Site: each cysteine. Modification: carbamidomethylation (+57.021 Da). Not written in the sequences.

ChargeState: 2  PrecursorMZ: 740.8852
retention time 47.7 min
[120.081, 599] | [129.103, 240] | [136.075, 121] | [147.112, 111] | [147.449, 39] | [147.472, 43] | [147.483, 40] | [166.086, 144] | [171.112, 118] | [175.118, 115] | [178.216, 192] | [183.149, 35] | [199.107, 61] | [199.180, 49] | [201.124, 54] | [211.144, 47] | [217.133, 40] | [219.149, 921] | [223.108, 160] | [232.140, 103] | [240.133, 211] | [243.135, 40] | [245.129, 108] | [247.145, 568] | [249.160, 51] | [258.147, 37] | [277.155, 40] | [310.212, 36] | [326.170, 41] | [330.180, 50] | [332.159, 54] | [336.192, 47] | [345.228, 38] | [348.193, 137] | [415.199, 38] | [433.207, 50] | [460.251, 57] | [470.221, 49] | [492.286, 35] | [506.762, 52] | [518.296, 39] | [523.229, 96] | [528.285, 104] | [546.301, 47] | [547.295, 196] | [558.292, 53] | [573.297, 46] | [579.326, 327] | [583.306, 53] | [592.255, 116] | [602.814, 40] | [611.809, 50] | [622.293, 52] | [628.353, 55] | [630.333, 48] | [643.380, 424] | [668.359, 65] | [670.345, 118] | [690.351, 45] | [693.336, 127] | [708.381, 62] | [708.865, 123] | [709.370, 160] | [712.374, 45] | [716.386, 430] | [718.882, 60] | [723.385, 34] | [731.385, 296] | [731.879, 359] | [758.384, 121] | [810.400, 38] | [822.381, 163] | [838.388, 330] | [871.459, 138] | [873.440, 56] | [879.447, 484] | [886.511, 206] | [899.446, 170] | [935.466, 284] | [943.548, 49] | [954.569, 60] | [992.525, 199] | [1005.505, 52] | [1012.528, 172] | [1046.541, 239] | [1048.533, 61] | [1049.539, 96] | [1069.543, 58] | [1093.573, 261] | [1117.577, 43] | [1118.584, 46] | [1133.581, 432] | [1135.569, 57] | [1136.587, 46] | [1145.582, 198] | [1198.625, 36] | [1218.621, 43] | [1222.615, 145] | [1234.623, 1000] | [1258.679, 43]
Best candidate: FVTSCSRPPLLGF
Confidence: confident
Chemical formula: C68H105N17O18S; Precursor error: +1.0 ppm; Bonds covered: 8 of 12; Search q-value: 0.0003; Peptide ends: one end was not made by the enzyme
Assignments:
- 120.081: imm(F)
- 166.086: y1
- 171.112: int(LG)
- 183.149: int(PL-CO)
- 201.124: int(VT)
- 211.144: int(PL)
- 219.149: a2
- 223.108: y2
- 247.145: b2
- 330.180: b3-H2O
- 336.192: y3
- 348.193: b3
- 558.292: y10-H2O^2+
- 573.297: b10^2+
- 643.380: y6
- 731.879: precursor-H2O^2+
- 810.400: a7
- 838.388: b7
- 886.511: y8
- 1046.541: y9
- 1117.577: a10
- 1118.584: a10 isotope
- 1133.581: y10
- 1145.582: b10
- 1234.623: y11
- 1258.679: b11

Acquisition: The sample: run type: standard; material: synthetic tryptic peptide pool. Fragmentation: HCD; instrument: Orbitrap Fusion ETD. The sample consists of synthetic peptides.